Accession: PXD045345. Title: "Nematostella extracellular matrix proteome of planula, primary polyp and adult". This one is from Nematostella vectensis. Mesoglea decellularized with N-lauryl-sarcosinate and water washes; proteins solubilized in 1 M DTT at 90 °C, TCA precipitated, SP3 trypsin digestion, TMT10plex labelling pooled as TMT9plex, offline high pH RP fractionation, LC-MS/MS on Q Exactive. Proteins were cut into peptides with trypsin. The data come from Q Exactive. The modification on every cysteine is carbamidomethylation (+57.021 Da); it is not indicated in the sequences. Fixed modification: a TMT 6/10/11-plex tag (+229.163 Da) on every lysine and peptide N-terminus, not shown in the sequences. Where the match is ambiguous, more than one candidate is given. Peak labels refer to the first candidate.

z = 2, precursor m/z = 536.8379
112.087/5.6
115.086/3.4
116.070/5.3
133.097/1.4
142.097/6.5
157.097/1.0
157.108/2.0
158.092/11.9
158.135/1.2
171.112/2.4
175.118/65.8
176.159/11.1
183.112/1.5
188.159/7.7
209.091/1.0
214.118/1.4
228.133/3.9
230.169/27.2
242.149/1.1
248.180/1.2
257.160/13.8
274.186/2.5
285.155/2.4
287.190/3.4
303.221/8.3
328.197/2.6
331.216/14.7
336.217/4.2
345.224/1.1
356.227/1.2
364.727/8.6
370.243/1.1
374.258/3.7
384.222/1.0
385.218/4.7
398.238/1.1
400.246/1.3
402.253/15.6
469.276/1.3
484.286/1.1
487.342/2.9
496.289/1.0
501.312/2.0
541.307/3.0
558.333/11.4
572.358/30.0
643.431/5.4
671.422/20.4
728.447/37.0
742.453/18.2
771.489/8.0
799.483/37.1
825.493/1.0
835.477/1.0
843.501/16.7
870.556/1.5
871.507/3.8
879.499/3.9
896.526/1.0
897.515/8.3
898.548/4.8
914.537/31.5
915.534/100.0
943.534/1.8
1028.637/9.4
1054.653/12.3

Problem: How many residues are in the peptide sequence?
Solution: The peptide has 9 residues.

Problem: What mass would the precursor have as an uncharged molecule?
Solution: Taking the proton mass 1.00728 off the m/z and then multiplying by 2 gives 1071.661 Da.

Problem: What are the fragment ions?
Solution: R-17 immonium at 112.087; int GV at 157.097; y1-18 at 157.108; y1-17 at 158.092; int LG at 171.112; y1 at 175.118; int GVG at 214.118; int VGA at 228.133; whole tag at 230.169; int ALG at 242.149; y2-17 at 257.160; y2 at 274.186; int GVGA at 285.155; a1 at 303.221; y3-17 at 328.197; b1 at 331.216; y3 at 345.224; a2 at 374.258; y4-17 at 385.218; b2 at 402.253; y5-17 at 484.286; a3 at 487.342; y5 at 501.312; y6-17 at 541.307; y6 at 558.333; b4 at 572.358; a5 at 643.431; b5 at 671.422; b6 at 728.447; y8 at 742.453; a7 at 771.489; b7 at 799.483; a8 at 870.556; b8 at 898.548

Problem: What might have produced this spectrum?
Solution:
- TALGVGAVR [0.99]